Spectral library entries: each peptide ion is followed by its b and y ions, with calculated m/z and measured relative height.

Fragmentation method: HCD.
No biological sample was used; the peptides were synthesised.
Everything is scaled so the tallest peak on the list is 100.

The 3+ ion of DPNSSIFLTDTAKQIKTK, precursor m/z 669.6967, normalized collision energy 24
147.113 6 y1
213.087 33 b2
248.160 13 y2
327.130 19 b3
373.250 1 y6^2
376.255 5 y3
408.769 1 y7^2
414.162 37 b4
459.293 11 y8^2
489.340 3 y4
501.194 9 b5
516.806 5 y9^2
567.330 18 y10^2
614.278 6 b6
617.398 4 y5
623.872 28 y11^2
697.406 100 y12^2
745.493 3 y6
753.948 49 y13^2
761.346 4 b7
797.464 78 y14^2
840.980 68 y15^2
874.430 3 b8
898.002 59 y16^2
917.578 3 y8
930.989 1 b17^2
1032.605 3 y9
1133.652 3 y10

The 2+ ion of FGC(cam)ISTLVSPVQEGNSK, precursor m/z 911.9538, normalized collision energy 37
147.113 7 y1
205.097 16 b2
234.145 22 y2
348.188 8 y3
365.128 100 b3
405.209 44 y4
478.212 8 b4
534.252 36 y5
565.244 2 b5
662.310 25 y6
666.292 2 b6
761.379 6 y7
858.432 53 y8
945.464 45 y9
1044.532 17 y10
1157.616 7 y11
1258.664 4 y12
1345.696 6 y13

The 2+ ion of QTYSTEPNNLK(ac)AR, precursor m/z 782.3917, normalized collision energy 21
175.119 4 y1
230.114 12 b2
246.156 7 y2
393.177 5 b3
416.262 10 y3
427.746 6 y7^2
480.209 5 b4
529.346 4 y4
542.791 3 y9^2
581.257 2 b5
586.307 2 y10^2
643.389 3 y5
667.839 11 y11^2
710.299 16 b6
854.484 100 y7
983.527 18 y8
1084.575 12 y9
1148.522 2 b10
1171.607 15 y10
1318.627 1 b11
1334.670 12 y11
1389.664 1 b12